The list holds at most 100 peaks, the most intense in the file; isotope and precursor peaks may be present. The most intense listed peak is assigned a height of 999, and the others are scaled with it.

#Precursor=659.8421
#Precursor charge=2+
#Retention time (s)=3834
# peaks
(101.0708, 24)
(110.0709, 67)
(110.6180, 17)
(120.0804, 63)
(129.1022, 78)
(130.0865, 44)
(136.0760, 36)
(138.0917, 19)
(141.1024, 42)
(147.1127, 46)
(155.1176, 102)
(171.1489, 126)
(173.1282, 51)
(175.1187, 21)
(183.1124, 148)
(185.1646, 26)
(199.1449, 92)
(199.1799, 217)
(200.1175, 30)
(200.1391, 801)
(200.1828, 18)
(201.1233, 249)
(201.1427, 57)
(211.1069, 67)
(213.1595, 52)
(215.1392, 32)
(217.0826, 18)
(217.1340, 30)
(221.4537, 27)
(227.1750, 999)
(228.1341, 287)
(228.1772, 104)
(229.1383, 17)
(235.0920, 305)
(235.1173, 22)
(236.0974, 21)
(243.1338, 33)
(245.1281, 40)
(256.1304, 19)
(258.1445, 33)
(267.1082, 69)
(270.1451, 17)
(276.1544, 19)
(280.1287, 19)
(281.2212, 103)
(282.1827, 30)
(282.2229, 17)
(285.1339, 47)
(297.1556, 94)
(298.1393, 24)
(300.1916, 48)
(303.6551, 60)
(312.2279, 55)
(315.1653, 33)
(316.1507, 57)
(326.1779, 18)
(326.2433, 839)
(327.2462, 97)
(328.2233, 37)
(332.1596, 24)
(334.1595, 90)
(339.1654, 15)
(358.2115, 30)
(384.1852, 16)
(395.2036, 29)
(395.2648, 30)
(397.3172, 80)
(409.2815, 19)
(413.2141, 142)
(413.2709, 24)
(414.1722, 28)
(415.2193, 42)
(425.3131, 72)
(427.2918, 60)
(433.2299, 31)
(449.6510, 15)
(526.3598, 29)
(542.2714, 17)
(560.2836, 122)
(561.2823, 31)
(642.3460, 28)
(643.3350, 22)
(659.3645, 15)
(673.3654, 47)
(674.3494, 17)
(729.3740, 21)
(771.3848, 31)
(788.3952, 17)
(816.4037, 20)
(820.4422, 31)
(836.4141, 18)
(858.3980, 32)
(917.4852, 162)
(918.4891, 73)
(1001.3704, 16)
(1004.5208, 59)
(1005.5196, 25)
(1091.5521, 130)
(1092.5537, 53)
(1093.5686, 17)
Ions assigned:
ion	m/z
y1	147.1127
y2	276.1544
y3	413.2141
y4	560.2836
y5	673.3654
y6	820.4422
y7	917.4852
y8	1004.5208
y9	1091.5521
b2	228.1341
b3	315.1653
y1-H2O	129.1022
y1-NH3	130.0865
y2-H2O	258.1445
y3-H2O	395.2036
y4-H2O	542.2714
b2-NH3	211.1069
b3-H2O	297.1556
b3-NH3	298.1393
b4-H2O	384.1852
a2	200.1391
int SPF	332.1596
int PFI	358.2115
int PFIFHE	771.3848
imm(H)	110.0709
imm(F)	120.0804
a2 iso1	201.1427
b2 iso1	229.1383
y4 iso1	561.2823
y7 iso1	918.4891
y8 iso1	1005.5196
y9 iso1	1092.5537
Sequence: NLSSPFIFHEK, 0.99
Chemical formula: C62H91N15O17 | Precursor error: -1.6 ppm | Share of listed intensity explained: 35% | Bond coverage: 9 of 10 | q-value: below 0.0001 | Protein: Cationic amino acid transporter 2 (SLC7A2, P52569) | Organism: Homo sapiens | Precursor neutral mass: 1317.670 Da | Residues the ladder does not order: N1-L2

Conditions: The study covers Caenorhabditis elegans and Homo sapiens. Cleaved with trypsin. Acquisition details: instrument Q Exactive HF, fragmentation HCD.